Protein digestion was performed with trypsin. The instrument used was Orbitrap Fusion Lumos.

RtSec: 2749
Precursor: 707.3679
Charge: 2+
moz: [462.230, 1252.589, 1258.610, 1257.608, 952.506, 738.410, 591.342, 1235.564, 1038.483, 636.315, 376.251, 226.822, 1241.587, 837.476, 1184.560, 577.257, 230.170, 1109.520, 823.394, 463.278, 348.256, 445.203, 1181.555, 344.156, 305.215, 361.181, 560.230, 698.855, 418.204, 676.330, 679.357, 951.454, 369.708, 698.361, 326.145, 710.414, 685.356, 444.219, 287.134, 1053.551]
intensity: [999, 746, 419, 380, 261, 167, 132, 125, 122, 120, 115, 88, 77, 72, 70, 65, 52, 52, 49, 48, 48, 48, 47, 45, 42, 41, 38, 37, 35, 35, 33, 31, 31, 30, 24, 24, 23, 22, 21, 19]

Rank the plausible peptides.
{"(+304.21)-ASQFVDTGER": "99%"}

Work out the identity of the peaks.
287.134 [y2-NH3+], 305.215 [intact tag], 344.156 [y3-NH3+], 348.256 [a1+], 361.181 [y3+], 376.251 [b1+], 444.219 [y4-H2O+], 445.203 [y4-NH3+], 462.230 [y4+], 463.278 [b2+], 560.230 [y5-NH3+], 577.257 [y5+], 591.342 [b3+], 676.330 [y6+], 698.361 [prec-H2O++], 698.855 [prec-NH3++], 710.414 [a4+], 738.410 [b4+], 823.394 [y7+], 837.476 [b5+], 951.454 [y8+], 952.506 [b6+], 1038.483 [y9+], 1053.551 [b7+]

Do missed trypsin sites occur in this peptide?
Zero.